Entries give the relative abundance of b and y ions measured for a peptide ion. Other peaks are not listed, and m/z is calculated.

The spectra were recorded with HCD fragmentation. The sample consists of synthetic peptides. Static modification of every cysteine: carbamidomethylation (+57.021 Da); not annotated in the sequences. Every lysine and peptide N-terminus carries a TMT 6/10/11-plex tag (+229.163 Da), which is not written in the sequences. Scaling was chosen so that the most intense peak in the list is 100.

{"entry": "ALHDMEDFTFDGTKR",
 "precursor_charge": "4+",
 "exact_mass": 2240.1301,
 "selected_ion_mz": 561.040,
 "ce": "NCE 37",
 "peaks": [[175.119, 6, "y(1)"], [276.179, 37, "b(3)(2+)"], [301.207, 14, "b(1)"], [333.692, 100, "b(4)(2+)"], [345.727, 58, "y(4)(2+)"], [399.212, 8, "b(5)(2+)"], [403.240, 3, "y(5)(2+)"], [414.291, 51, "b(2)"], [463.734, 8, "b(6)(2+)"], [476.774, 6, "y(6)(2+)"], [521.247, 19, "b(7)(2+)"], [527.298, 13, "y(7)(2+)"], [551.350, 7, "b(3)"], [594.781, 2, "b(8)(2+)"], [600.832, 29, "y(8)(2+)"], [609.956, 2, "y(13)(3+)"], [658.346, 24, "y(9)(2+)"], [666.377, 9, "b(4)"], [690.446, 3, "y(4)"], [722.867, 22, "y(10)(2+)"], [788.387, 12, "y(11)(2+)"], [797.418, 1, "b(5)"], [805.473, 1, "y(5)"], [845.901, 9, "y(12)(2+)"], [952.541, 1, "y(6)"], [1041.487, 1, "b(7)"]]}

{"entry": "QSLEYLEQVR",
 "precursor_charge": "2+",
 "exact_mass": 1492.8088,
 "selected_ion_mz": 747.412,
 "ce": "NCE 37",
 "peaks": [[175.119, 74, "y(1)"], [274.187, 11, "y(2)"], [358.229, 53, "b(1)"], [402.246, 41, "y(3)"], [445.261, 31, "b(2)"], [531.289, 10, "y(4)"], [558.345, 22, "b(3)"], [644.373, 11, "y(5)"], [687.387, 100, "b(4)"], [807.436, 40, "y(6)"], [850.451, 90, "b(5)"], [936.479, 21, "y(7)"], [963.535, 37, "b(6)"], [1049.563, 17, "y(8)"], [1092.578, 41, "b(7)"], [1136.595, 58, "y(9)"], [1220.636, 16, "b(8)"], [1319.704, 19, "b(9)"]]}

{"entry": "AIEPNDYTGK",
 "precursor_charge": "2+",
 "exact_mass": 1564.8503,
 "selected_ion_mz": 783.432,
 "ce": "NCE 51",
 "peaks": [[301.207, 100, "b(1)"], [376.276, 7, "y(1)"], [414.291, 24, "b(2)"], [433.297, 13, "y(2)"], [534.345, 7, "y(3)"], [543.334, 12, "b(3)"], [697.408, 4, "y(4)"], [869.457, 2, "b(6)"]]}

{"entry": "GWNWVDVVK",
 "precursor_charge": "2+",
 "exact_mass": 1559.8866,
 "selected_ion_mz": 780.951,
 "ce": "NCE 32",
 "peaks": [[287.192, 30, "b(1)"], [376.276, 94, "y(1)"], [473.271, 35, "b(2)"], [475.344, 43, "y(2)"], [574.413, 100, "y(3)"], [587.314, 47, "b(3)"], [689.440, 55, "y(4)"], [773.393, 42, "b(4)"], [788.508, 33, "y(5)"], [872.462, 29, "b(5)"], [974.587, 19, "y(6)"], [987.489, 76, "b(6)"], [1086.557, 25, "b(7)"], [1088.630, 18, "y(7)"], [1185.625, 22, "b(8)"], [1274.709, 5, "y(8)"]]}

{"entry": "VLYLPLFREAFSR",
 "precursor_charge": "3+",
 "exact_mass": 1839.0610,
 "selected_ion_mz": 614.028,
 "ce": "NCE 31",
 "peaks": [[175.119, 46, "y(1)"], [329.239, 33, "b(1)"], [409.219, 6, "y(3)"], [442.323, 37, "b(2)"], [480.257, 22, "y(4)"], [561.806, 9, "y(9)(2+)"], [605.386, 85, "b(3)"], [609.299, 24, "y(5)"], [616.392, 20, "b(8)(2+)"], [680.913, 14, "b(9)(2+)"], [699.880, 22, "y(11)(2+)"], [716.432, 10, "b(10)(2+)"], [718.470, 100, "b(4)"], [756.422, 83, "y(12)(2+)"], [789.966, 34, "b(11)(2+)"], [833.482, 71, "b(12)(2+)"], [928.607, 18, "b(6)"]]}

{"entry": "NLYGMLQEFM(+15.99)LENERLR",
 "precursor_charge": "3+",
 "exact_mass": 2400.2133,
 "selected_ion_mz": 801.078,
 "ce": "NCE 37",
 "peaks": [[175.119, 40, "y(1)"], [222.656, 28, "y(3)(2+)"], [287.177, 2, "y(4)(2+)"], [288.203, 11, "y(2)"], [344.213, 43, "b(1)"], [408.720, 4, "y(6)(2+)"], [444.304, 7, "y(3)"], [457.297, 28, "b(2)"], [465.262, 10, "y(7)(2+)"], [573.347, 2, "y(4)"], [612.314, 6, "y(9)(2+)"], [620.361, 23, "b(3)"], [677.382, 65, "b(4)"], [687.390, 9, "y(5)"], [808.422, 100, "b(5)"], [816.432, 6, "y(6)"], [891.437, 1, "y(14)(2+)"], [921.507, 44, "b(6)"], [929.516, 9, "y(7)"], [972.969, 2, "y(15)(2+)"], [1029.511, 2, "y(16)(2+)"], [1049.565, 20, "b(7)"], [1057.516, 2, "b(15)(2+)"], [1076.552, 1, "y(8)"], [1114.058, 2, "b(16)(2+)"], [1178.608, 21, "b(8)"], [1325.676, 5, "b(9)"]]}

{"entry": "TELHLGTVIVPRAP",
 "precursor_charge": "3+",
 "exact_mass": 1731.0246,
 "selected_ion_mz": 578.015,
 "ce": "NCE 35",
 "peaks": [[116.071, 2, "y(1)"], [187.108, 1, "y(2)"], [331.218, 2, "b(1)"], [355.705, 100, "b(4)(2+)"], [412.247, 16, "b(5)(2+)"], [440.262, 31, "y(4)"], [440.758, 27, "b(6)(2+)"], [460.260, 32, "b(2)"], [491.282, 17, "b(7)(2+)"], [539.330, 24, "y(5)"], [540.816, 8, "b(8)(2+)"], [573.345, 99, "b(3)"], [580.351, 2, "y(11)(2+)"], [597.358, 4, "b(9)(2+)"], [646.892, 1, "b(10)(2+)"], [652.414, 50, "y(6)"], [710.403, 29, "b(4)"], [751.482, 18, "y(7)"], [823.488, 2, "b(5)"], [852.530, 14, "y(8)"], [909.552, 54, "y(9)"], [1022.636, 14, "y(10)"]]}